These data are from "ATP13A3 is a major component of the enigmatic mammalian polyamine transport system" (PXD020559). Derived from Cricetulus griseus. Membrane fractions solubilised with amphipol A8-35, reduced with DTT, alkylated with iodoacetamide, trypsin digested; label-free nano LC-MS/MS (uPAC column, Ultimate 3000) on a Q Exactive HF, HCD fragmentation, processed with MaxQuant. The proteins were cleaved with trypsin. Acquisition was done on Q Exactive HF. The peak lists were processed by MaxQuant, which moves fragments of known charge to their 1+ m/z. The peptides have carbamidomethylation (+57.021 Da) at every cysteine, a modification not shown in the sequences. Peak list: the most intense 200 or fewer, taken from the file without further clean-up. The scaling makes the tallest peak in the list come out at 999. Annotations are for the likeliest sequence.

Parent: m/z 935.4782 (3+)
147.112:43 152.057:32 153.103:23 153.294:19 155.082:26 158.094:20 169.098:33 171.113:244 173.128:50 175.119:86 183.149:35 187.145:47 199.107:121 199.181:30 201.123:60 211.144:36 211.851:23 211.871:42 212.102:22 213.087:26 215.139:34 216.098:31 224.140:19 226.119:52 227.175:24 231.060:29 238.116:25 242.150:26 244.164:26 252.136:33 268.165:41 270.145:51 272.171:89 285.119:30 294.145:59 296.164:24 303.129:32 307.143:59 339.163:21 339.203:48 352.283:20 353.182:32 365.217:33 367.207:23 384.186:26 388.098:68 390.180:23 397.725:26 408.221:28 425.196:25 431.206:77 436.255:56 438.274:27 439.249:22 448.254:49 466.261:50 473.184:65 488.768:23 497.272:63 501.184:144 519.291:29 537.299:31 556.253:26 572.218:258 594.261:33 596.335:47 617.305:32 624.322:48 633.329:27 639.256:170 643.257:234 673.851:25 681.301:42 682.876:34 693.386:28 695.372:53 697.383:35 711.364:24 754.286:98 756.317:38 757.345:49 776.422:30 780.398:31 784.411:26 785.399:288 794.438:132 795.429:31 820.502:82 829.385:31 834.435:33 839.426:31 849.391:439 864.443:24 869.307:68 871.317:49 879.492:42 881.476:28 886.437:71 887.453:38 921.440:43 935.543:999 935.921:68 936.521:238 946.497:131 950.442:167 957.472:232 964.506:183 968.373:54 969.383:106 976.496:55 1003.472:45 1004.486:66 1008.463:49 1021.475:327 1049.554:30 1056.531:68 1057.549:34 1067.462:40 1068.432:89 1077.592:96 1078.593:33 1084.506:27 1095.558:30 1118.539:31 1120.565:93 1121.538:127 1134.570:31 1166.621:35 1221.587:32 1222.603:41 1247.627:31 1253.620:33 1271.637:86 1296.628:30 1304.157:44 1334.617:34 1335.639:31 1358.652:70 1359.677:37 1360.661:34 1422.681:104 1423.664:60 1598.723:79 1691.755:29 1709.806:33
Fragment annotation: 849.39: y(7), 1021.48: y(9), 171.11: a(2), 957.47: y(9)-64, 964.51: b(11)-18, 950.44: y(8), 794.44: b(9), 199.11: b(2), 1422.68: y(13), 1077.59: b(12)-18, 1120.57: y(10), 1271.64: y(12)-64, 431.21: y(3), 886.44: y(8)-64, 497.27: internal-PGIASA, 294.15: y(2), 436.26: internal-PPGIA, 695.37: b(8), 270.15: internal-ATP, 466.26: b(5), 448.25: b(5)-18, 339.20: internal-PGIA, 624.32: b(7), 596.34: a(7), 1003.47: y(9)-18, 147.11: y(1), 681.30: y(5), 268.17: a(3), 252.14: internal-PPG, 1709.81: y(16), 594.26: y(4), 1078.59: b(12)-18 M+1, 365.22: internal-PPGI, 353.18: b(4), 303.13: internal-SNT, 617.31: y(5)-64, 1221.59: y(11), 537.30: b(6), 1247.63: b(26)-17^2, 1134.57: y(22)^2, 1335.64: y(12), 285.12: internal-SNT-18, 776.42: b(9)-18, 519.29: b(6)-18, 438.27: a(5), 556.25: internal-PASYH, 242.15: internal-GIA, 425.20: y(7)^2, 296.16: b(3), 367.21: y(3)-64
Candidate: TPPGIASAVTSISTVSNTVATPASYHM(+15.99)K
Probability: 0.99
Mods: oxidation on M27
Elemental formula: C121H198N32O42S
Explained intensity: 38%
Backbone bonds with an ion: 21 of 27
Residues the ladder does not order: T1-P2, T10-I12, S13-V15, P22-A23